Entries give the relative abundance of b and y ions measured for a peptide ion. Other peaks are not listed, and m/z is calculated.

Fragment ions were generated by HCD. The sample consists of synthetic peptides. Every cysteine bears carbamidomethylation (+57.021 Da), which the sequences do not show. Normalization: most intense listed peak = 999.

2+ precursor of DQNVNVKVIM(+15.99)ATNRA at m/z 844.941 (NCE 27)
244.093;444 b2
358.136;555 b3
457.204;444 b4
532.284;222 y5
571.247;222 b5
616.843;222 y11^2
666.377;222 y12^2
670.315;444 b6
679.319;222 y6
723.398;333 y13^2
787.428;999 y14^2
792.403;444 y7
800.417;333 b14^2
891.472;444 y8
897.479;222 b8
1019.567;555 y9
1118.635;111 y10
1232.678;333 y11

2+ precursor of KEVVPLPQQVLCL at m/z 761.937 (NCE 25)
258.145;80 b2
292.133;879 y2
357.213;150 b3
405.217;250 y3
456.282;999 b4
504.285;40 y4
510.298;140 b9^2
553.334;30 b5
559.832;220 b10^2
616.374;140 b11^2
632.344;40 y5
666.419;589 b6
696.389;250 b12^2
763.471;20 b7
857.455;450 y7
891.530;40 b8
970.539;20 y8
1019.588;80 b9
1067.592;450 y9
1118.657;220 b10
1166.660;50 y10
1231.741;330 b11

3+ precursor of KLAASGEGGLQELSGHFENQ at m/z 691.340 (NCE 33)
147.076;999 y1
242.186;80 b2
261.119;210 y2
313.223;130 b3
329.182;60 b7^2
357.693;80 b8^2
384.261;120 b4
386.203;140 b9^2
442.745;50 b10^2
471.293;90 b5
506.775;80 b11^2
528.314;60 b6
537.230;20 y4
571.296;160 b12^2
657.357;120 b7
674.289;70 y5
714.378;80 b8
768.394;130 b16^2
771.400;859 b9
818.343;240 y7
841.928;70 b17^2
884.484;470 b10
906.450;160 b18^2
931.427;110 y8
963.471;130 b19^2
1012.542;130 b11
1060.469;80 y9
1141.585;130 b12
1254.669;70 b13

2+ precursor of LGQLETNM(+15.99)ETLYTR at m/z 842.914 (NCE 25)
171.113;51 b2
175.119;141 y1
276.167;423 y2
299.171;986 b3
412.255;218 b4
439.230;500 y3
541.298;218 b5
552.314;218 y4
572.769;51 y9^2
642.346;77 b6
653.362;230 y5
693.832;141 y11^2
756.389;38 b7
757.861;192 y12^2
782.404;230 y6
786.372;90 y13^2
903.424;38 b8
929.440;243 y7
1032.467;26 b9
1043.483;461 y8
1133.514;64 b10
1144.530;999 y9
1246.598;77 b11
1273.573;871 y10
1386.657;435 y11
1409.662;51 b12
1571.737;13 y13

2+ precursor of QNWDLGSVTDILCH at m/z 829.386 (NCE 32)
156.077;819 y1
243.109;599 b2
316.107;999 y2
429.188;619 b3
542.276;220 y4
657.302;190 y5
758.350;320 y6
857.419;200 y7
944.451;170 y8
1001.469;709 b9
1114.556;280 y10
1229.580;240 y11
1415.662;170 y12

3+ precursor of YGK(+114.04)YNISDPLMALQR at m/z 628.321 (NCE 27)
175.119;140 y1
221.092;40 b2
303.178;70 y2
414.742;769 y7^2
416.262;130 y3
427.214;60 b6^2
463.230;120 b3
472.255;80 y8^2
487.299;500 y4
528.243;100 b8^2
572.313;50 y10^2
576.770;80 b9^2
618.339;999 y5
626.293;100 b4
633.312;80 b10^2
731.423;270 y6
740.336;310 b5
828.476;979 y7
853.420;200 b6
940.452;80 b7
943.503;280 y8
1030.535;260 y9
1055.479;310 b8

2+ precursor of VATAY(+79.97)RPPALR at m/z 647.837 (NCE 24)
171.113;210 b2
175.119;519 y1
272.160;70 b3
288.203;250 y2
355.227;50 y6^2
512.260;140 y8^2
553.346;470 y5
562.784;999 y9^2
586.227;40 b5
598.303;480 y10^2
742.328;400 b6
952.476;250 y7
1007.471;250 b9
1023.514;200 y8
1120.555;509 b10
1124.561;220 y9

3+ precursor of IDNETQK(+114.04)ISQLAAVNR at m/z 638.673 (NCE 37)
175.119;190 y1
229.118;180 b2
289.162;110 y2
343.161;70 b3
388.230;200 y3
459.267;480 y4
472.204;40 b4
530.305;999 y5
573.251;30 b5
643.389;559 y6
701.310;50 b6
771.447;260 y7
858.479;909 y8
943.448;50 b7
971.563;350 y9
1213.701;100 y10
1341.760;30 y11

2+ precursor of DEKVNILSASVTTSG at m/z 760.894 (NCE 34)
163.071;999 y2
245.077;150 b2
264.119;519 y3
365.167;380 y4
373.172;250 b3
406.729;220 b7^2
450.245;260 b8^2
464.235;60 y5
472.240;569 b4
529.280;240 b10^2
551.267;40 y6
586.283;460 b5
622.304;40 y7
629.338;110 b12^2
699.367;979 b6
709.336;70 y8
812.451;699 b7
822.420;50 y9
899.483;240 b8
970.520;280 b9
1057.552;290 b10
1156.621;120 b11

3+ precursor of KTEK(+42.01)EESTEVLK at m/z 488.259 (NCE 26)
147.113;260 y1
230.150;90 b2
260.197;250 y2
265.153;110 b4^2
295.181;70 y5^2
329.674;180 b5^2
338.697;50 y6^2
359.193;130 b3
359.265;160 y3
394.195;90 b6^2
437.711;50 b7^2
529.298;589 b4
552.793;60 y9^2
589.356;470 y5
658.341;599 b5
658.833;10 b11^2
676.388;999 y6
805.430;410 y7
874.415;40 b7
934.473;70 y8
1104.505;40 b9

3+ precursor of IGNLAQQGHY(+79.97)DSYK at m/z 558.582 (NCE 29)
147.113;90 y1
171.113;120 b2
285.156;200 b3
397.208;60 y3
475.176;10 y7^2
603.235;20 y9^2
638.753;450 y10^2
695.295;210 y11^2
752.317;270 y12^2
755.265;40 y5
780.828;999 y13^2
892.324;20 y6
949.345;150 y7
1077.404;20 y8
1276.499;50 y10
1277.531;20 b11

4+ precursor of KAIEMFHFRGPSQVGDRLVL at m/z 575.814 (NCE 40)
132.102;260 y1
200.139;90 b2
231.170;50 y2
313.223;70 b3
429.221;30 b7^2
442.266;70 b4
467.908;40 b12^3
500.355;300 y4
510.594;10 b13^3
527.627;80 y14^3
573.307;70 b5
576.650;20 y15^3
609.316;30 b10^2
615.382;80 y5
620.330;40 y16^3
648.873;100 y12^2
653.000;30 b17^3
657.842;20 b11^2
663.344;30 y17^3
672.404;999 y6
701.039;20 y18^3
701.358;140 b12^2
720.375;60 b6
722.407;400 y13^2
724.718;20 y19^3
765.388;70 b13^2
771.472;340 y7
790.936;290 y14^2
857.434;20 b7
864.471;220 y15^2
899.531;30 y8
900.946;20 b16^2
929.991;150 y16^2
994.512;230 y17^2
1083.616;20 y10
1140.637;60 y11